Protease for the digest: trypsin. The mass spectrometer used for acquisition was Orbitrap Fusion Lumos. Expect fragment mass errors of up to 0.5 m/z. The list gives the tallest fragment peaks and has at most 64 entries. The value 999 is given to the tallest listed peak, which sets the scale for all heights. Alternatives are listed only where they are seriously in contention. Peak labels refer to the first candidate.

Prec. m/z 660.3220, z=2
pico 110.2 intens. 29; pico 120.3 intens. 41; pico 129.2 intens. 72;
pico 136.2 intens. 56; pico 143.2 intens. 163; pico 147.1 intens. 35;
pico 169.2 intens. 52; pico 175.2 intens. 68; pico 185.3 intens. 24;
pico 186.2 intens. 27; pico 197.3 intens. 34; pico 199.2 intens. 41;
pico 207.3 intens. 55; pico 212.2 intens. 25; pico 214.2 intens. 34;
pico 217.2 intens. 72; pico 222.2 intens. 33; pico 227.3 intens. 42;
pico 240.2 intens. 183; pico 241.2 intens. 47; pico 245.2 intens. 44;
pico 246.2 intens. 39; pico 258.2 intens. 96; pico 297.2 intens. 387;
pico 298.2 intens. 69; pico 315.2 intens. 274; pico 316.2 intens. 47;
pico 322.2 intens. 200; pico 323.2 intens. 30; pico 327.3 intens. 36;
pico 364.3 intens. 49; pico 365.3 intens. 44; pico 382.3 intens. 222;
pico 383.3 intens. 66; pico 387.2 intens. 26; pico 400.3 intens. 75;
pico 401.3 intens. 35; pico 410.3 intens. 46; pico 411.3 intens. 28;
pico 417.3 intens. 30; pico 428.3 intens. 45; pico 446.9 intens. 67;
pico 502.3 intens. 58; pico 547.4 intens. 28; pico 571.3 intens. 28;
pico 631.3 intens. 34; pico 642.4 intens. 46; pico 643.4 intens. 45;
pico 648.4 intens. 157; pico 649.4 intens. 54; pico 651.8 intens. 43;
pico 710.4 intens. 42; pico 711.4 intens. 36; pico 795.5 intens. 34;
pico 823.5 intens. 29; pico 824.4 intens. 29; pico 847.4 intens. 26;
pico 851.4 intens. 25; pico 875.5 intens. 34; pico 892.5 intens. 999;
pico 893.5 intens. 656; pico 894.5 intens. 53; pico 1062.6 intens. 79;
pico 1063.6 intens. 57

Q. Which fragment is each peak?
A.
m/z 175.2: y1 +R
m/z 322.2: y2 +F
m/z 648.4: y5 +PND
m/z 795.5: y6 +F
m/z 892.5: y7 +P
m/z 1062.6: y9 +GI
m/z 258.2: b2 +EQ
m/z 315.2: b3 +G
m/z 428.3: b4 +I
m/z 875.5: y7-NH3
m/z 240.2: b2-H2O
m/z 297.2: b3-H2O
m/z 410.3: b4-H2O
m/z 400.3: a4
m/z 120.3: Imm-F
m/z 649.4: y5 isotope
m/z 893.5: y7 isotope
m/z 1063.6: y9 isotope

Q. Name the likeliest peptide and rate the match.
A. EQGIPFPNDFR
How sure: very strong, 99%